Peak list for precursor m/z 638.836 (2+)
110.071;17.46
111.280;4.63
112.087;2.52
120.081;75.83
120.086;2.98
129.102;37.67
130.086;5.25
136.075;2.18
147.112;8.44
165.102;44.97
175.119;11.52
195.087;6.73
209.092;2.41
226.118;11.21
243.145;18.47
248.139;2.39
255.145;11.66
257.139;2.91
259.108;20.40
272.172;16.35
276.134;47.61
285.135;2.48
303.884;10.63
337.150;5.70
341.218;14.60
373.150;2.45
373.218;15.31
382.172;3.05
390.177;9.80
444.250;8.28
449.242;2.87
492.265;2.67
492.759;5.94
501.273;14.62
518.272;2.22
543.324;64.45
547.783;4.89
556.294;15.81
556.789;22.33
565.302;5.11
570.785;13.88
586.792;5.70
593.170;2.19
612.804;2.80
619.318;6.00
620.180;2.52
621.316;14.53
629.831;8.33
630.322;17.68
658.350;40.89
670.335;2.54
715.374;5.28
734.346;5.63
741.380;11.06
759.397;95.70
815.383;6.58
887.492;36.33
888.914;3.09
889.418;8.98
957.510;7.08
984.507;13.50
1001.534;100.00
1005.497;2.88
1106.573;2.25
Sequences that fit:
#1 FQNKTN[+0.9840]GITPR: 99%
Formula: C55H89N17O18
Backbone bonds with an ion: 9 of 10
Peak identities:
110.071;17.46 [n/a]
111.280;4.63 [n/a]
112.087;2.52 [imm R-17]
120.081;75.83 [imm F]
120.086;2.98 [n/a]
129.102;37.67 [n/a]
130.086;5.25 [n/a]
136.075;2.18 [n/a]
147.112;8.44 [n/a]
165.102;44.97 [n/a]
175.119;11.52 [y1]
195.087;6.73 [n/a]
209.092;2.41 [n/a]
226.118;11.21 [n/a]
243.145;18.47 [internal-NK]
248.139;2.39 [a2]
255.145;11.66 [y2-17]
257.139;2.91 [n/a]
259.108;20.40 [b2-17]
272.172;16.35 [y2]
276.134;47.61 [b2]
285.135;2.48 [n/a]
303.884;10.63 [n/a]
337.150;5.70 [n/a]
341.218;14.60 [n/a]
373.150;2.45 [b3-17]
373.218;15.31 [y3]
382.172;3.05 [n/a]
390.177;9.80 [b3]
444.250;8.28 [y8(2+)]
449.242;2.87 [n/a]
492.265;2.67 [y9-18(2+)]
492.759;5.94 [y9-17(2+)]
501.273;14.62 [y9(2+)]
518.272;2.22 [b4]
543.324;64.45 [y5]
547.783;4.89 [n/a]
556.294;15.81 [y10-18(2+)]
556.789;22.33 [y10-17(2+)]
565.302;5.11 [y10(2+)]
570.785;13.88 [n/a]
586.792;5.70 [n/a]
593.170;2.19 [n/a]
612.804;2.80 [n/a]
619.318;6.00 [b5]
620.180;2.52 [n/a]
621.316;14.53 [n/a]
629.831;8.33 [parent-18(2+)]
630.322;17.68 [parent-17(2+)]
658.350;40.89 [y6]
670.335;2.54 [n/a]
715.374;5.28 [n/a]
734.346;5.63 [b6]
741.380;11.06 [n/a]
759.397;95.70 [y7]
815.383;6.58 [n/a]
887.492;36.33 [y8]
888.914;3.09 [n/a]
889.418;8.98 [n/a]
957.510;7.08 [n/a]
984.507;13.50 [y9-17]
1001.534;100.00 [y9]
1005.497;2.88 [b9]
1106.573;2.25 [n/a]

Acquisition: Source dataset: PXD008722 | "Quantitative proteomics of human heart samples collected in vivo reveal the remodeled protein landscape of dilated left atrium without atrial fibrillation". Origin (species): Homo sapiens. The sample: material: right atrium biopsy; clinical group: mitral valve regurgitation; fraction: 3. Protein digestion was performed with trypsin. Mass spectrometer: Q Exactive. Fragmentation method: HCD.